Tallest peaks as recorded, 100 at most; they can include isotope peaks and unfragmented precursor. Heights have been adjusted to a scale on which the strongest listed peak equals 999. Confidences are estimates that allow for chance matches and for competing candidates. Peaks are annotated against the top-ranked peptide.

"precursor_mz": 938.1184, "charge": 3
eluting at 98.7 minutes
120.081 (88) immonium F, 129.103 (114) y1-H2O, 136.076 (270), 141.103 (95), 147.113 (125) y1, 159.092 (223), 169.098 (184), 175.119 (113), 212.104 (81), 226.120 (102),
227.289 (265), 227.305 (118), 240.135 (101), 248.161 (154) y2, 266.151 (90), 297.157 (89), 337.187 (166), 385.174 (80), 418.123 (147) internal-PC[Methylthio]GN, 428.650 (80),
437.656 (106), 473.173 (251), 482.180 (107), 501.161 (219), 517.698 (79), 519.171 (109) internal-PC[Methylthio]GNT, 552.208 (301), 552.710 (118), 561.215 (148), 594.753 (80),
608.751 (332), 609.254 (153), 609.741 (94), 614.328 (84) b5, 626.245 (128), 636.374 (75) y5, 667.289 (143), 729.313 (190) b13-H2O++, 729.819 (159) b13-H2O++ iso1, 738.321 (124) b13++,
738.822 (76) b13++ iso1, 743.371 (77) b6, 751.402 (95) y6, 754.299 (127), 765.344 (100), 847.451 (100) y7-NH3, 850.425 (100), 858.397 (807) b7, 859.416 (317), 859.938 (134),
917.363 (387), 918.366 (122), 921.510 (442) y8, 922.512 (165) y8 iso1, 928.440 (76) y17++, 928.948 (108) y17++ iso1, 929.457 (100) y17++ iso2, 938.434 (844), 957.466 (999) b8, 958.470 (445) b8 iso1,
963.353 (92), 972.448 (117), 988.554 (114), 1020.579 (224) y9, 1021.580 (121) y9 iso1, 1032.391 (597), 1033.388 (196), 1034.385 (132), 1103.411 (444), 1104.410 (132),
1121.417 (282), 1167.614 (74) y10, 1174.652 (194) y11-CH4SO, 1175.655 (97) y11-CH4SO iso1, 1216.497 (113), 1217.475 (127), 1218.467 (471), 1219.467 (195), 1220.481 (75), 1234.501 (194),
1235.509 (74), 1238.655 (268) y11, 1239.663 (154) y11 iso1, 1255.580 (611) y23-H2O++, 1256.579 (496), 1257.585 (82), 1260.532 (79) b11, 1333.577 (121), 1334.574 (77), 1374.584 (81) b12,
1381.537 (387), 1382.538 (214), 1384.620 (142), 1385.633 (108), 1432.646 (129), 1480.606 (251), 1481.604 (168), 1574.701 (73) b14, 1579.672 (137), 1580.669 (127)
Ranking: {"RQETVEDVPC[Methylthio]GNTVAM[Oxidation]VGLDQFITK": "firm, 99%"}
PTMs: methylthio (MMTS) blocking on C10 and oxidation on M16
Explained intensity: 36%
Protein match: Elongation factor 2 (LOS1, Q9ASR1)
Location: 439-463
Protein's organism: Arabidopsis thaliana
Neutral mass: 2811.333 Da

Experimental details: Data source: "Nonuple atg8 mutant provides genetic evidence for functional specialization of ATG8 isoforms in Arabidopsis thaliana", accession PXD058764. Origin (species): Arabidopsis thaliana. The sample: strain: Col-0; material: seedlings, 7-day-old; extract: streptavidin pull-down of biotinylated proteins, on-bead trypsin digest. Enzyme used for proteolysis: trypsin. Spectra were acquired by HCD fragmentation; the instrument was Orbitrap Exploris 480.